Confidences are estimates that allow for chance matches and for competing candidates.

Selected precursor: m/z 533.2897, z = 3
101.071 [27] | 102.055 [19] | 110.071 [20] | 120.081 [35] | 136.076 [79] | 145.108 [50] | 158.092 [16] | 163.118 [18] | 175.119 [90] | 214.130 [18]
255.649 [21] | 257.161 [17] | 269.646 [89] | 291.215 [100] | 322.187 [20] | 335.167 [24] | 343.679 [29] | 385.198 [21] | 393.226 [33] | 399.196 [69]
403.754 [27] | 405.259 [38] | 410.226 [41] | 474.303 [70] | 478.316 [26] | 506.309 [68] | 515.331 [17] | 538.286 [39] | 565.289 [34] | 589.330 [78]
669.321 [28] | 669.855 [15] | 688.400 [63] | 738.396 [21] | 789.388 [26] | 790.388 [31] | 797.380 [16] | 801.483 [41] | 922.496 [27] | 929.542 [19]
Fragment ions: 175.12 -> y1+, 269.65 -> b3++, 589.33 -> y5+, 474.30 -> y4+, 399.20 -> b5++, 688.40 -> y6+, 145.11 -> whole tag, 801.48 -> y7+, 410.23 -> b2+, 538.29 -> b3+, 669.32 -> b4+, 101.07 -> imm Q, 335.17 -> b4++, 110.07 -> imm H, 929.54 -> y8+, 257.16 -> y2-NH3+, 797.38 -> b5+, 158.09 -> y1-NH3+
Peptide: (itraq4)-QHQMQLVDSIVR
Reliability: 99%
Share of listed intensity explained: 52%
Cleavages seen: 8 of 11
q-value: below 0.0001
Source protein: Nucleoprotein TPR (Tpr, F6ZDS4)
Residues: 672-683
Protein's organism: Mus musculus
Precursor neutral mass: 1596.847 Da

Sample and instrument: Sample from Mus musculus. Experimental condition: material: sperm; itraq mix: Cmtm4 knockout and wild type. Proteolysis: trypsin. MS instrument: Q Exactive.